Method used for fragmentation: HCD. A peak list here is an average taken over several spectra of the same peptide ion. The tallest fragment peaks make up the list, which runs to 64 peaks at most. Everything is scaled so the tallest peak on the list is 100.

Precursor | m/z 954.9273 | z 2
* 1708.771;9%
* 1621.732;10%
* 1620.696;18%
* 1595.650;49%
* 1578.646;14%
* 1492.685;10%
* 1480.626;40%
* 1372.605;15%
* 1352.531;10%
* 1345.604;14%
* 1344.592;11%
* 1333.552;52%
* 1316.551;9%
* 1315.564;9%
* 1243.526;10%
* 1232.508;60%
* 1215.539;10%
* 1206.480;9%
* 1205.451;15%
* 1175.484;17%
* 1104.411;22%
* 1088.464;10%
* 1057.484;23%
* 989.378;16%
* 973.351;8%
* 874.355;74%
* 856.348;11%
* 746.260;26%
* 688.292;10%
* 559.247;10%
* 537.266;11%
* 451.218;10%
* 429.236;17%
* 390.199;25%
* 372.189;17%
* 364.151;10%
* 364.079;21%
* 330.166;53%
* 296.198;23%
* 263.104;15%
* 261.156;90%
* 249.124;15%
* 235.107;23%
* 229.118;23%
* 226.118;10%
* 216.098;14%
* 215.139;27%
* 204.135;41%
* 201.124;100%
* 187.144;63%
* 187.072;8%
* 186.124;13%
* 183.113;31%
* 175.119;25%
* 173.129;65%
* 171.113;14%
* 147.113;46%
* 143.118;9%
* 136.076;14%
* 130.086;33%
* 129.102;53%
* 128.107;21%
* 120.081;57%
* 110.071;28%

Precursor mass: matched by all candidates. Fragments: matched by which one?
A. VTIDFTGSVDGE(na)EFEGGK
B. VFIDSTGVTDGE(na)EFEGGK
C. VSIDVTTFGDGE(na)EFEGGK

VTIDFTGSVDGE(na)EFEGGK, choice A. Matching the b and y ions to the spectrum gives 16 for A, 9 for B and 9 for C.

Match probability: 99%
Fragment assignments: imm(F) 120.081 | y1-H2O 129.102 | y1-NH3 130.086 | y1 147.113 | a2 173.129 | b2-H2O 183.113 | y2-H2O 186.124 | int(EG) 187.072 | int(TI-CO) 187.144 | b2 201.124 | y2 204.135 | int(TI) 215.139 | int(ID) 229.118 | int(DF-CO) 235.107 | int(FT) 249.124 | y3 261.156 | int(DF) 263.104 | b3-H2O 296.198 | int(TID) 330.166 | int(DFT) 364.151 | y4-H2O 372.189 | y4 390.199 | b4 429.236 | y5 537.266 | y8-H2O 856.348 | y8 874.355 | y9 989.378 | y10 1088.464 | y11 1175.484 | y12 1232.508 | y13 1333.552 | a13 1344.592 | a13 M+1 1345.604 | b13 1372.605 | y14 1480.626 | y15 1595.650